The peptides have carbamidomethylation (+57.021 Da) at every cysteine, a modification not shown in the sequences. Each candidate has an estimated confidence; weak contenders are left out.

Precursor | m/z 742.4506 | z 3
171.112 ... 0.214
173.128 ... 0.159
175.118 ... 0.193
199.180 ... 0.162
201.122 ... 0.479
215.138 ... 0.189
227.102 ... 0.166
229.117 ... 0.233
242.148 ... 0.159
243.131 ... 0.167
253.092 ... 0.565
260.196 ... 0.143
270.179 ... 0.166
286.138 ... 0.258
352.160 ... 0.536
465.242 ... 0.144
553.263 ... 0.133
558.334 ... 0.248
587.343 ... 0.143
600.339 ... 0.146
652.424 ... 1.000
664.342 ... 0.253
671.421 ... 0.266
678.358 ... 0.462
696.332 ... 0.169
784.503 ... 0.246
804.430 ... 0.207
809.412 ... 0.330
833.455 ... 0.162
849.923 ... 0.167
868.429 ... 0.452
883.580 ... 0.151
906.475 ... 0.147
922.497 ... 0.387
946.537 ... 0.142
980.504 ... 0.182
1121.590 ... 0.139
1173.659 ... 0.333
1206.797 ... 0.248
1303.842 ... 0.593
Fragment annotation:
175.118	y1 +R
558.334	y5
671.421	y6 +L
784.503	y7 +L
883.580	y8 +V
1206.797	y11 +PLL
1303.842	y12 +P
652.424	y12 2+
253.092	b2 +DH
352.160	b3 +V
465.242	b4 +L
696.332	b7 +SSG
809.412	b8 +I
922.497	b9 +L
171.112	int(GI)
173.128	int(LS-CO)
201.122	int(LS)
Top candidate: DHVLSSGILPPLLVLLSKPAR
Match probability: 99%
Other contenders: -
PTMs: none | Chemical formula: C103H177N27O27 | Intensity explained: 56% | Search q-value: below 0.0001 | Protein: Importin subunit alpha (100115840, A0A7M7G5U8) | Protein's organism: Nasonia vitripennis | Observed mass: 2224.330 Da | Order not fixed by the main ion series: D1-H2, S5-G7, P11-L13, S17-A20

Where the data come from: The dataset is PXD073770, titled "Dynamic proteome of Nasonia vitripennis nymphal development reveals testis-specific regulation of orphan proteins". The sample analysed here came from Nasonia vitripennis. The digesting enzyme was trypsin. The peptides were measured on Q Exactive HF.